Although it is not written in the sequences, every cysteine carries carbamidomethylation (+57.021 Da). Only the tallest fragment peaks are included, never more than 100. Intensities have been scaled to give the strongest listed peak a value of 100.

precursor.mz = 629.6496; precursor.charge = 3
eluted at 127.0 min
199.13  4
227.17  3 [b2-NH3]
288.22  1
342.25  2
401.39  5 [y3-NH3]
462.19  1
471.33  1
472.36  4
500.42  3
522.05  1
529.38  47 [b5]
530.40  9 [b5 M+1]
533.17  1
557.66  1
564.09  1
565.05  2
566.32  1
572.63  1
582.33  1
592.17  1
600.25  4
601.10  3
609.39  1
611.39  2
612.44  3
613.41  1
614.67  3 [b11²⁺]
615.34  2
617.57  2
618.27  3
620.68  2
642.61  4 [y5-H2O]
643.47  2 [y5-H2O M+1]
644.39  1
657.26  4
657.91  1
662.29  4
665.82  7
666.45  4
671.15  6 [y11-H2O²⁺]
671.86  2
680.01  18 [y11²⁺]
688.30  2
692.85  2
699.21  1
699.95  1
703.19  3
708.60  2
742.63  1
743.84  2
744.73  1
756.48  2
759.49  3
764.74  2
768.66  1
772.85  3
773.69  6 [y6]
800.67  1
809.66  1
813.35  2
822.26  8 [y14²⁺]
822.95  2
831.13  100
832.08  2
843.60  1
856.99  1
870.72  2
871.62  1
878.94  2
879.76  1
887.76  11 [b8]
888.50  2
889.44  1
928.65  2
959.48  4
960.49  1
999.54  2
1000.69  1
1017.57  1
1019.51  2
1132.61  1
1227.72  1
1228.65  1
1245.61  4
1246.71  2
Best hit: ENVVSENDNIIQNRSR (99%)
Mods: none
Molecular formula: C75H127N27O30
Explained intensity: 33%
Bond coverage: 5 of 15
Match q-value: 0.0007
Neutral mass: 1885.927 Da
Order taken from the database: E1-N2, V3-S5, E6-D8, N9-I10, Q12-R16

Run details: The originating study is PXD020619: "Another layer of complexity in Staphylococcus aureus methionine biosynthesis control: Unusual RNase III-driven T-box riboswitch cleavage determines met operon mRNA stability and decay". Species: Staphylococcus aureus subsp. aureus str. Newman. Cleavage enzyme: trypsin. Fragmentation type: CID. Fragment m/z values are accurate only to about 0.5.